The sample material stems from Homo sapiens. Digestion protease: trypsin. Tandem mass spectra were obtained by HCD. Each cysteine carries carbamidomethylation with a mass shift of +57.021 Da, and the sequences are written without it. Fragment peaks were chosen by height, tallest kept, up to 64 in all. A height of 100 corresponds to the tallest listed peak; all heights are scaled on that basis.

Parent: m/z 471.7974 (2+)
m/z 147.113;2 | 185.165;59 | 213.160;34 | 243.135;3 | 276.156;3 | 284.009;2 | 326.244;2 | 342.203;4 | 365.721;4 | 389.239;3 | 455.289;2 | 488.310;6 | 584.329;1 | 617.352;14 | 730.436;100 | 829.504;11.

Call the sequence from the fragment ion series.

A neutral mass of 941.580 Da follows from the precursor at m/z 471.7974 with charge 2+.

In the y series, reading runs from the C-terminus and begins at water plus a proton (19.018):
y1 147.113: +128.095 = K
y2 276.156: +129.043 = maybe E
y3 389.239: +113.083 = L/I
y4 488.310: +99.071 = V
y5 617.352: +129.042 = E
y6 730.436: +113.084 = L/I
y7 829.504: +99.068 = V
What remains between the final y ion and the whole peptide (MH+)? 113.08 = L/I

The b ions, taken from the N-terminus, build up from a proton (1.007):
b2 213.160: +212.153 = perhaps L/I + V (order unknown)
b3 326.244: +113.084 = L/I
b4 455.289: +129.045 = E

Reading, N- to C-terminus: LVLEVL[129.043 Da]K (unresolved stretches are given as masses). Leu and Ile weigh the same, so both are written L.

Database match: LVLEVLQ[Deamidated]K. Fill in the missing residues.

Q[Deamidated] weighs 129.043, for the gap of 129.043.
Peptide mass: 941.580 Da (calculated).

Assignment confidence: 99%
Ion assignments: 147.113 (y(1)); 185.165 (a(2)); 213.160 (b(2)); 243.135 (int. LE); 276.156 (y(2)); 326.244 (b(3)); 342.203 (int. VLE); 365.721 (y(6)++); 389.239 (y(3)); 455.289 (b(4)); 488.310 (y(4)); 617.352 (y(5)); 730.436 (y(6)); 829.504 (y(7))